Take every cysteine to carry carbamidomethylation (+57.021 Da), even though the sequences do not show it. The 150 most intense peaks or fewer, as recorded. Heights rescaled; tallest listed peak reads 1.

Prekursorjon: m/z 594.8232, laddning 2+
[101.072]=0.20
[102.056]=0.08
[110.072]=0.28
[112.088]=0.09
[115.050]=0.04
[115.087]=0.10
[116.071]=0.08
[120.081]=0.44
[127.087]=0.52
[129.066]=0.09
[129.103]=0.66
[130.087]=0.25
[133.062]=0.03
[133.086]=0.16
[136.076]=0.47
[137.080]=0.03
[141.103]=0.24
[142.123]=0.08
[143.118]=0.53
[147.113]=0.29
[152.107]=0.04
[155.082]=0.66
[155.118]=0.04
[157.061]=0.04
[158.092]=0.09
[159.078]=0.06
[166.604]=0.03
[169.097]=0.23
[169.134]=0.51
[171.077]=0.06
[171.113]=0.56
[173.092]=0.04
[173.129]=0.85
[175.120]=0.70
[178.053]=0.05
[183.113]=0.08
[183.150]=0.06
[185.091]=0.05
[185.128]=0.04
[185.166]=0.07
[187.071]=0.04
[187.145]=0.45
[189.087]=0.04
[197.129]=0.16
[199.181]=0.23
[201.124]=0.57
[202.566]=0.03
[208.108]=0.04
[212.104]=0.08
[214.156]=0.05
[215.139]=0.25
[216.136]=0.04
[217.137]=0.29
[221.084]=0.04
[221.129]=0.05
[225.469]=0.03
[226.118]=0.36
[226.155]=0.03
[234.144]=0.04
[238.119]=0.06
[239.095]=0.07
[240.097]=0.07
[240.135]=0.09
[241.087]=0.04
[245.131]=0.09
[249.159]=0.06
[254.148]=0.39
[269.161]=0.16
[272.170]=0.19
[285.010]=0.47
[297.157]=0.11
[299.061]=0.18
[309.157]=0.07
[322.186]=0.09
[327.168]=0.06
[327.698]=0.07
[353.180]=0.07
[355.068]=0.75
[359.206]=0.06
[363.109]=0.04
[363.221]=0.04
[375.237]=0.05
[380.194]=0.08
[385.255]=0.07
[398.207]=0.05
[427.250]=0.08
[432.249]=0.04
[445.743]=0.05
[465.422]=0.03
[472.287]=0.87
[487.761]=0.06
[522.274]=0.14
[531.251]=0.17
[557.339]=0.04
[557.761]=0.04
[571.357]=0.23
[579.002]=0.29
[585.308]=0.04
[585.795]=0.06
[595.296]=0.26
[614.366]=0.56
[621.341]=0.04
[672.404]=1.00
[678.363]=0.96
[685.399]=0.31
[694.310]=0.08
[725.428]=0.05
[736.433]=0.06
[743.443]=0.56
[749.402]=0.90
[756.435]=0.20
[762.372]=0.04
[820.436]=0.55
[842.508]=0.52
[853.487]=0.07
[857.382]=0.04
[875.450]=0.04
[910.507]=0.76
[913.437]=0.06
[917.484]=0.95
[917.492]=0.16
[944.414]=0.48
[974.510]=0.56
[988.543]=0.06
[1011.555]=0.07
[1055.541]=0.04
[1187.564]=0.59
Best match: ITGPAAGVM(ox)TVR
Match confidence: fairly confident
Lower-ranked matches: nothing close
Chemical formula: C50H89N15O16S; Bond coverage: 9 of 11; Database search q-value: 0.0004; Measured neutral mass: 1187.632 Da
Matched peaks: 112.088 = R-NH3 immonium | 158.092 = y1-NH3 | 175.120 = y1 | 187.145 = a2 | 197.129 = b2-H2O | 215.139 = b2 | 226.118 = int GPA | 240.135 = int PAA | 254.148 = b3-H2O | 297.157 = int GPAA | 327.168 = int TGPA | 375.237 = y3 | 487.761 = y10^2+ | 522.274 = y4 | 557.339 = y5-CH4SO | 614.366 = y6-CH4SO | 621.341 = y5 | 678.363 = y6 | 685.399 = y7-CH4SO | 749.402 = y7 | 756.435 = y8-CH4SO | 820.436 = y8 | 853.487 = y9-CH4SO | 917.484 = y9 | 974.510 = y10

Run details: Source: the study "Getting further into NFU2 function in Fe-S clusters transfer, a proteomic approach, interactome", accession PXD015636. Sampled organism(s): Arabidopsis thaliana. Sample details: material: aerial tissues of seedlings; time: 2 weeks old; extract: anti-GFP co-immunoprecipitation after formaldehyde crosslinking. Protein cleavage by trypsin. The instrument used was Q Exactive. Multiply charged fragments may be listed at their singly charged m/z, since the data were charge-deconvoluted.